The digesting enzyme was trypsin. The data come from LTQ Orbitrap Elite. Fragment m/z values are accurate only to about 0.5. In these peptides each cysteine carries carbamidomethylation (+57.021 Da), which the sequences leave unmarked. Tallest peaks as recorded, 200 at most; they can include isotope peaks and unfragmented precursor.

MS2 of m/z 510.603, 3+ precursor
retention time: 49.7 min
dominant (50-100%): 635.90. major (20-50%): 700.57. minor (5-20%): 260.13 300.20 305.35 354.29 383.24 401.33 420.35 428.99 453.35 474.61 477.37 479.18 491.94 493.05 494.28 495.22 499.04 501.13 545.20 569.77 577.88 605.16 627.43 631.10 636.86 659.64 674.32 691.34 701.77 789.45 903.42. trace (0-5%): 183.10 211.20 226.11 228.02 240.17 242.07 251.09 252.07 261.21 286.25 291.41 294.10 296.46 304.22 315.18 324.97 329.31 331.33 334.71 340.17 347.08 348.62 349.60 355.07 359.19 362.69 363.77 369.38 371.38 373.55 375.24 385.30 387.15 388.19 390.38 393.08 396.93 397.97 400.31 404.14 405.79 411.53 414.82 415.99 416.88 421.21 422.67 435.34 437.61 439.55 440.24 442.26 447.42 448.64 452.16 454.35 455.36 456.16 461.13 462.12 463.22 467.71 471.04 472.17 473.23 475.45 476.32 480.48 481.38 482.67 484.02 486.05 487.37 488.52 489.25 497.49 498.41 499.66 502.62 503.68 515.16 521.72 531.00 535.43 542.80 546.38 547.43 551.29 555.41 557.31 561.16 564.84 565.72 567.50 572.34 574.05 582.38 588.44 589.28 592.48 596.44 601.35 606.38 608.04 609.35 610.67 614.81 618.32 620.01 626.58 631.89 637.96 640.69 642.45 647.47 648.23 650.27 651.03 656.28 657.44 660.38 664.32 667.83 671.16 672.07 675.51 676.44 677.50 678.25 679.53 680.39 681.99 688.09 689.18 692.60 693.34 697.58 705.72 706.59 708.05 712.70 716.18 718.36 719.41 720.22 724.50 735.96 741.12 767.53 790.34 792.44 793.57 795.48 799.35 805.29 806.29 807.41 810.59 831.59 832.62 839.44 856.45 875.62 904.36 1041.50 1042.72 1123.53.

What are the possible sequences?
RKDNLNDEGIDLK
Posterior probability: 0.99

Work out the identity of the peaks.
* 260.13 = y2
* 400.31 = b3
* 493.05 = b8++
* 545.20 = y5
* 546.38 = y5 isotope
* 627.43 = b5 or b11-NH3++
* 635.90 = b11++
* 674.32 = y6
* 675.51 = y6 isotope
* 856.45 = b7
* 903.42 = y8
* 904.36 = y8 isotope